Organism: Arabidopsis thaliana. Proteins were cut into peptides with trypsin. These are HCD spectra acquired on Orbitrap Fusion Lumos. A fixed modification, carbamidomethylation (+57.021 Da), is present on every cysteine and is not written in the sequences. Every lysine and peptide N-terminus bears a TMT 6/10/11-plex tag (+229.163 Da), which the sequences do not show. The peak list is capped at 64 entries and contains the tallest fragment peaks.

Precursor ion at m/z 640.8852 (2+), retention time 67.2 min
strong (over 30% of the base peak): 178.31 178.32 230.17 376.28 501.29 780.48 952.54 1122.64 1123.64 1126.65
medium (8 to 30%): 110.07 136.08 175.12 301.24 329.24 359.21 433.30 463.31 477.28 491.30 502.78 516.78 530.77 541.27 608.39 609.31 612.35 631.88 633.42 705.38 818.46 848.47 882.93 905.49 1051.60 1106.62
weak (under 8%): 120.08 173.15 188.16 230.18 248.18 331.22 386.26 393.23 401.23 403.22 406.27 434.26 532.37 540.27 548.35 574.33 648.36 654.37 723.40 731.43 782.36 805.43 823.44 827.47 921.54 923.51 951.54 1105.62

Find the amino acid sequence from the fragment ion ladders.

Precursor m/z 640.8852 at 2+ works out to 1279.756 Da neutral mass.

y ions, from the C-terminus, starting at water plus a proton (19.018):
y1 376.28: +357.26 = K(+229.16)
y2 463.31: +87.03 = S
y4 633.42: +170.11 = a gap, perhaps A + V, or G + L/I
y5 780.48: +147.06 = F
y7 952.54: +172.06 = a gap, perhaps D + G
Remainder from the last y ion to MH+: 328.22 = V with the terminal +229.16

b-ion series, N-terminus onward, starting at 1.007 (a proton):
b1 329.24: +328.23 = V with the terminal +229.16
b2 386.26: +57.02 = G
b3 501.29: +115.03 = D
b4 648.36: +147.07 = F
b5 705.38: +57.02 = G
b6 818.46: +113.08 = L/I
b7 905.49: +87.03 = S
The whole peptide (MH+ - H2O) lies 357.26 above the last b ion, matching K(+229.16)

The peptide VGDFGLSK is the match, with a theoretical mass of 1279.754 Da. These steps cannot tell L from I.

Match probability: 0.99
Marked peaks:
376.28 → y1+
463.31 → y2+
633.42 → y4+
780.48 → y5+
952.54 → y7+
329.24 → b1+
386.26 → b2+
501.29 → b3+
648.36 → b4+
705.38 → b5+
818.46 → b6+
905.49 → b7+
301.24 → a1+
631.88 → precursor-H2O++
120.08 → immonium F
230.17 → intact tag